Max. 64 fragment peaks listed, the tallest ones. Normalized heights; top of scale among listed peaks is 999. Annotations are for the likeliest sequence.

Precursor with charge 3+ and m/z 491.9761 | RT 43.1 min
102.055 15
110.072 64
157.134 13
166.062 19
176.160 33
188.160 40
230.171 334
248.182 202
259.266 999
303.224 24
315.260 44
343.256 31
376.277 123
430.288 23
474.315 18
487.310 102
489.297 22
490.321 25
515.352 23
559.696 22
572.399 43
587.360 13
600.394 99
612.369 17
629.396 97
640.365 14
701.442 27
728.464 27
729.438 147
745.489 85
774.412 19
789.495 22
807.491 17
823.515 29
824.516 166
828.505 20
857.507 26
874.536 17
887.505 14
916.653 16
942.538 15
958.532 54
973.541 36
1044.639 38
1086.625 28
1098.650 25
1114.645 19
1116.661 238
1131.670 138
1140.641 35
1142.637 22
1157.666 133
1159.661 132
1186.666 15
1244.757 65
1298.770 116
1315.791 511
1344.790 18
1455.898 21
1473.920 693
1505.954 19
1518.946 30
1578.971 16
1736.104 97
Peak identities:
- immonium E, 102.06
- whole tag, 230.17
- a(1), 315.26
- b(1), 343.26
- y(1), 376.28
- b(2), 430.29
- b(3), 487.31
- y(2)-NH3, 515.35
- a(4), 572.40
- b(4), 600.39
- y(3)-NH3, 629.40
- a(5), 701.44
- y(4)-NH3, 728.46
- b(5), 729.44
- y(4), 745.49
- b(6), 828.51
- y(5)-NH3, 857.51
- y(5), 874.54
- y(7), 1044.64
- b(8), 1098.65
- y(8)-NH3, 1114.65
- y(8), 1131.67
- prec, 1473.92
ID: [TMT6plex]-LSGIEVNRK[TMT6plex]
Estimated confidence: secure
Theoretical neutral mass: 1472.9081 Da
Cleavages seen: 7 of 8
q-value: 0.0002
From protein: Large ribosomal subunit protein bL20 (rplT, P55873)
Position in protein: 85-93
Species: Bacillus subtilis
Measured neutral mass: 1472.906 Da

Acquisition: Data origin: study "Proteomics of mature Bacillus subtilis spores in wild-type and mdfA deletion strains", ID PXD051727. Taxonomy: Bacillus subtilis PY79. Recorded for this sample: strain: PY79; material: mature spores; extract: high pH reversed-phase peptide fraction; fraction: 7. Proteolysis was carried out with trypsin. Acquisition was done on Orbitrap Fusion.